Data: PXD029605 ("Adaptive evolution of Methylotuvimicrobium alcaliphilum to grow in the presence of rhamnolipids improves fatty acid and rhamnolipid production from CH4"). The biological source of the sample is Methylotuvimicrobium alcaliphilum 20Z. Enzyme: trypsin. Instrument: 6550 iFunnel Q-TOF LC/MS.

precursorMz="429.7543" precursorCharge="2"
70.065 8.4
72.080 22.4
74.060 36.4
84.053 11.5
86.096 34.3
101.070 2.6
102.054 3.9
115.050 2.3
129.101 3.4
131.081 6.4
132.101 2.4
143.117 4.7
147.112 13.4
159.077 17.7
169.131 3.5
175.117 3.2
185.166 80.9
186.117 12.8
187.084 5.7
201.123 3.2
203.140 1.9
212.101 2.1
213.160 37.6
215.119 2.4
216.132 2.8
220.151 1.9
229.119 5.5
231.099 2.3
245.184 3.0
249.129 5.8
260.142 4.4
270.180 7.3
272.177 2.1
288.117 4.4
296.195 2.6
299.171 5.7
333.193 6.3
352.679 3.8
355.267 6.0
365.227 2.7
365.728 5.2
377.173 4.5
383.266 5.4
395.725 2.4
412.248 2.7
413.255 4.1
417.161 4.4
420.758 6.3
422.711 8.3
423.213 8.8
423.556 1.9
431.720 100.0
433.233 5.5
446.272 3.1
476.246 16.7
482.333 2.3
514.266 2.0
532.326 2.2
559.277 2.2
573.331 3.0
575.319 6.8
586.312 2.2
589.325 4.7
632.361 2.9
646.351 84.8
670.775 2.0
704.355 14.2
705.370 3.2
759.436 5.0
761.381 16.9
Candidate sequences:
- VIGIVSDR (confidence 99%)
Elemental formula: C37H67N11O12; Monoisotopic mass: 857.4971 Da; Precursor error: -3.5 ppm; Bonds covered: 6 of 7; Order not shown by the fragments: S6-D7
Peak labels: 72.08 imm. V; 86.10 imm. L/I; 175.12 y1+; 185.17 a2+; 213.16 b2+; 270.18 b3+; 355.27 a4+; 377.17 y3+; 383.27 b4+; 476.25 y4+; 482.33 b5+; 589.33 y5+; 646.35 y6+; 759.44 y7+